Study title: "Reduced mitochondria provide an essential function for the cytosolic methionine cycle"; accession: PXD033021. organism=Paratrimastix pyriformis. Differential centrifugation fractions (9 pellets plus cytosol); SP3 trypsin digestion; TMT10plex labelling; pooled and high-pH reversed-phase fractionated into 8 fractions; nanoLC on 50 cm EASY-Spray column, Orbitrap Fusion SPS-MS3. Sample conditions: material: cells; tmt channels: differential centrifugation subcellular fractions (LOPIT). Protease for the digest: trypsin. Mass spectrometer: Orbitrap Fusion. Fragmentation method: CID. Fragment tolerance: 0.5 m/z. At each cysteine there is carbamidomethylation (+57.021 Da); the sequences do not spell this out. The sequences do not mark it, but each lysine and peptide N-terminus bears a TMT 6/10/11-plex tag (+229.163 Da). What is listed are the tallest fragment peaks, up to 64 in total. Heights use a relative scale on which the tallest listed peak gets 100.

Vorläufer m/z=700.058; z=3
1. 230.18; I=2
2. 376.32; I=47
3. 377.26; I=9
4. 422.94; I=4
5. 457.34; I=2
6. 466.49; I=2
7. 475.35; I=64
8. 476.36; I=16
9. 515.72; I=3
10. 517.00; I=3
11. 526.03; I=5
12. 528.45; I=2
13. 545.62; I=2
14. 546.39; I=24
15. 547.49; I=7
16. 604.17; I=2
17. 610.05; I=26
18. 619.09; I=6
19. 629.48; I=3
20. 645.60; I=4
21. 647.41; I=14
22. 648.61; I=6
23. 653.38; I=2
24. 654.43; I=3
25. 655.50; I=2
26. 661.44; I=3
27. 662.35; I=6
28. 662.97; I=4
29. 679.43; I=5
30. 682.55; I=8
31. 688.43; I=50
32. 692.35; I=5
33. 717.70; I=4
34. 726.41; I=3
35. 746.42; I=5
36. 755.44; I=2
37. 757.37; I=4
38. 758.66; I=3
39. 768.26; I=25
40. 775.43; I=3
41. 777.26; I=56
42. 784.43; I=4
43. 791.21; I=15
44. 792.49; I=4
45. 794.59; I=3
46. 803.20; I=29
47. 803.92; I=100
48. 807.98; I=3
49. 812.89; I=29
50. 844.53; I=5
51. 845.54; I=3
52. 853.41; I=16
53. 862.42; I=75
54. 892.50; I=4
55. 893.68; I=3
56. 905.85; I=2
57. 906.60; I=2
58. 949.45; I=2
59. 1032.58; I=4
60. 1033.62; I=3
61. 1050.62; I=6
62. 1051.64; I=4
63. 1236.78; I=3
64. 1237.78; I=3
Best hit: ADYIVTGTWSQTAVK
Certainty: 99%
Next best: none in contention
Formula: C90[13C]8H154N20[15N]2O28
Theoretical neutral mass: 2097.1512 Da
Matched intensity: 61%
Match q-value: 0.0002
Source protein: Phosphoserine aminotransferase (PAPYR_1542, A0ABQ8URU9)
Protein positions: 99-113
Residues the ladder does not order: A1-I4
Identified fragments:
  376.32 y1
  377.26 y1 isotope
  457.34 y2-H2O
  475.35 y2
  476.36 y2 isotope
  528.45 y3-H2O
  546.39 y3
  547.49 y3 isotope
  610.05 b9-H2O++
  629.48 y4-H2O
  647.41 y4
  654.43 y10++
  662.35 b10++
  692.35 b4
  726.41 b11++
  768.26 b12-H2O++ or b12-NH3++
  775.43 y5
  777.26 b12++
  812.89 b13++
  844.53 y6-H2O
  853.41 b14-H2O++ or b14-NH3++
  862.42 y6
  892.50 b6
  893.68 b6 isotope
  949.45 b7
  1032.58 b8-H2O
  1033.62 b8-H2O isotope
  1050.62 b8
  1051.64 b8 isotope
  1236.78 b9